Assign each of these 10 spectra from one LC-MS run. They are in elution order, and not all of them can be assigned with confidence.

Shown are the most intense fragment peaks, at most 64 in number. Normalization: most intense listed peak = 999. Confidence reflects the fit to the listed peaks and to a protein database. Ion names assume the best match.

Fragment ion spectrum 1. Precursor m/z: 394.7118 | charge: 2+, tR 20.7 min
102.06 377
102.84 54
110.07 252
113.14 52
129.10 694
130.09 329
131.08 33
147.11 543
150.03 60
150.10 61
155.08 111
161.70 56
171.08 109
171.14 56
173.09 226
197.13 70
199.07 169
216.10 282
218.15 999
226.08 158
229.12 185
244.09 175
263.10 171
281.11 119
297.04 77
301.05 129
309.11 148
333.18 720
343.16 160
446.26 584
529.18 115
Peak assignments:
147.11,y1
218.15,y2
333.18,y3
446.26,y4
244.09,b2
343.16,b3
129.10,y1-18
130.09,y1-17
226.08,b2-18
216.10,a2
229.12,int. EV
102.06,imm(E)
Best hit: NEVIDAK
Confidence: moderate

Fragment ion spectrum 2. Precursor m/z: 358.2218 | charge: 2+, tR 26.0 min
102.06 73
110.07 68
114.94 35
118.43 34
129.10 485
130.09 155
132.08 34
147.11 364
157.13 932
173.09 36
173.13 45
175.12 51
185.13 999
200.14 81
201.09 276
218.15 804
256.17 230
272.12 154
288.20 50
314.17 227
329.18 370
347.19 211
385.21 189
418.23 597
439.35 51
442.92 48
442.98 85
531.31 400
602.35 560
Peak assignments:
147.11,y1
218.15,y2
347.19,y3
418.23,y4
531.31,y5
602.35,y6
185.13,b2
129.10,y1-18
130.09,y1-17
200.14,y2-18
329.18,y3-18
157.13,a2
173.09,int. AE-28
201.09,int. AE
256.17,int. ALA
272.12,int. AEA
314.17,int. LAE
385.21,int. ALAE
102.06,imm(E)
Best hit: IALAEAK
Confidence: very high

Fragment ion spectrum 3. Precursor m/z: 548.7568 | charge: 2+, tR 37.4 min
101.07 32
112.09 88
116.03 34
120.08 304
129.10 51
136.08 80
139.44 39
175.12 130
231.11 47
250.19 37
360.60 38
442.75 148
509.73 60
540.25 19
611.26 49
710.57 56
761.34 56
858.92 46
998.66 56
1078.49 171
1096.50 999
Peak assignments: none
Best hit: no peptide assigned

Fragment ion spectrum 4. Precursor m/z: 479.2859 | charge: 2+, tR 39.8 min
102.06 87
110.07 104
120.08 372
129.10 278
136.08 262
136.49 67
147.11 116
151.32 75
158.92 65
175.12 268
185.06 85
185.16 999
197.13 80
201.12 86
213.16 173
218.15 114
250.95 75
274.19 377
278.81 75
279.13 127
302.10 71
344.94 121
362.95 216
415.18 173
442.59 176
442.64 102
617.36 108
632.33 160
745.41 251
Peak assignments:
147.11,y1
218.15,y2
632.33,y6
745.41,y7
213.16,b2
129.10,y1-18
201.12,y2-17
185.16,a2
302.10,int. GED
415.18,int. IGED
102.06,imm(E)
Best hit: VIIGEDIAK
Confidence: moderate

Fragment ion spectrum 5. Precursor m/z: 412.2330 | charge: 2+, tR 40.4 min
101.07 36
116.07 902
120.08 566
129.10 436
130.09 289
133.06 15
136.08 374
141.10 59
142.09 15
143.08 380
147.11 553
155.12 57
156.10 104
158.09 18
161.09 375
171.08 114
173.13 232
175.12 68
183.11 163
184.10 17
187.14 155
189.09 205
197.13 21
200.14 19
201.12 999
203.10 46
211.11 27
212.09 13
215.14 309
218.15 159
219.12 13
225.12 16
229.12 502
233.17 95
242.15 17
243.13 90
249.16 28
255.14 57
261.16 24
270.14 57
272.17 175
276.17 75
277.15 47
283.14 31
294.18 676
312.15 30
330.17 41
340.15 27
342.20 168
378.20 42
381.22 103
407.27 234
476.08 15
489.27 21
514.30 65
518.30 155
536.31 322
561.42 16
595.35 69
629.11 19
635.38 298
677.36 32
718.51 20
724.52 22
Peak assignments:
147.11,y1
218.15,y2
381.22,y3
595.35,y5
229.12,b2
330.17,b3
129.10,y1-18
130.09,y1-17
200.14,y2-18
211.11,b2-18
312.15,b3-18
201.12,a2
378.20,int. TLY
136.08,imm(Y)
Best hit: DITLYAK
Confidence: low

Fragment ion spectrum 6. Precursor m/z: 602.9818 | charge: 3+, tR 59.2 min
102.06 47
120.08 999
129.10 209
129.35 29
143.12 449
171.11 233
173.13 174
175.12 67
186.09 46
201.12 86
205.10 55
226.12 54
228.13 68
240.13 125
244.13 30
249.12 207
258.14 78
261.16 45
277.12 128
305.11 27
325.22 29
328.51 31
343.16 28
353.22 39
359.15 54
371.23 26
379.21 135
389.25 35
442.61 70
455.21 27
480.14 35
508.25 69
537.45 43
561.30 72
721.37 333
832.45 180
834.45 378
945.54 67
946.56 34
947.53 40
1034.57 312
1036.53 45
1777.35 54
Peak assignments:
261.16,y2
389.25,y3
561.30,y5
832.45,y8
945.54,y9
277.12,b2
129.10,y1-18
244.13,y2-17
249.12,a2
343.16,int. DNL
102.06,imm(E)
120.08,imm(F)
Best hit: FEGSVDNLLSAIGDKNK
Confidence: high
Likely co-fragmented peptide: AVSLLNVEGFR, 2+, precursor 602.84. Ions: b2 171.11, y1 175.12, b3 258.14, y3 379.21, y4 508.25, y6 721.37, y7 834.45, y8 947.53

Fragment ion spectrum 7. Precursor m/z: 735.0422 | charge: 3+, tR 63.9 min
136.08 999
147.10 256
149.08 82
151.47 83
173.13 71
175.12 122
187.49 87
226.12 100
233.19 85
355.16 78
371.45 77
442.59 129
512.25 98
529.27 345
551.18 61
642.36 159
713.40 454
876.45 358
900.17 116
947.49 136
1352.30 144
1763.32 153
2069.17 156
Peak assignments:
175.12,y1
529.27,y4
642.36,y5
713.40,y6
876.45,y7
947.49,y8
226.12,int. PQ
355.16,int. PQE
136.08,imm(Y)
Best hit: TGTGQLYYTASLAYALPQER
Confidence: high

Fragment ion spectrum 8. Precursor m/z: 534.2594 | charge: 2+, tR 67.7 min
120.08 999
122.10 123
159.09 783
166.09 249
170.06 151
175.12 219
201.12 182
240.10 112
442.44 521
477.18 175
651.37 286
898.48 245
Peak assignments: none
Best hit: no confident match

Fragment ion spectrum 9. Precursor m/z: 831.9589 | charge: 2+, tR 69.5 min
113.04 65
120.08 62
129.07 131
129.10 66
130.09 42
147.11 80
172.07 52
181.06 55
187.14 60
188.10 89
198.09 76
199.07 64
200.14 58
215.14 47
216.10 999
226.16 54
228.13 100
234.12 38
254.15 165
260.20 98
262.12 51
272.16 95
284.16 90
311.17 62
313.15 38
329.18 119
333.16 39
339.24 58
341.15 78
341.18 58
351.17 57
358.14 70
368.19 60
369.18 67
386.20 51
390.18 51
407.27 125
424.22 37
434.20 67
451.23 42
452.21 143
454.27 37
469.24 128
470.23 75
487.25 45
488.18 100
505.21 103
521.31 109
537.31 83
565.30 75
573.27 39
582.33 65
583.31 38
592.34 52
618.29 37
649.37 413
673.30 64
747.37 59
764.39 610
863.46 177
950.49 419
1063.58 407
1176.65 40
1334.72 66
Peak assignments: none
Best hit: unassigned

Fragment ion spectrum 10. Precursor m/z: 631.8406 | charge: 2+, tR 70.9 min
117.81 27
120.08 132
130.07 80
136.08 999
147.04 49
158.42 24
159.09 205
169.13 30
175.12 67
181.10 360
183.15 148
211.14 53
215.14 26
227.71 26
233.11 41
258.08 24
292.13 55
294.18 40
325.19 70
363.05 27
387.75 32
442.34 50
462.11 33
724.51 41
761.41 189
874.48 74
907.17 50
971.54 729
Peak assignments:
175.12,y1
761.41,y5
971.54,y7
292.13,b2
183.15,int. PL-28
211.14,int. PL
215.14,int. LT
136.08,imm(Y)
159.09,imm(W)
Best hit: YQPLTWLWR
Confidence: low

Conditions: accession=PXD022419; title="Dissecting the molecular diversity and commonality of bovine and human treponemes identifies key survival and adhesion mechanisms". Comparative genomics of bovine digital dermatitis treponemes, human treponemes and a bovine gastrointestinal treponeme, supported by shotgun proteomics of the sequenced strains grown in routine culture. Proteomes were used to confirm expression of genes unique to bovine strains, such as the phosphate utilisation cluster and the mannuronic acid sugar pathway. Sample conditions: material: cell pellet. Protease used: trypsin. Measured on Q Exactive.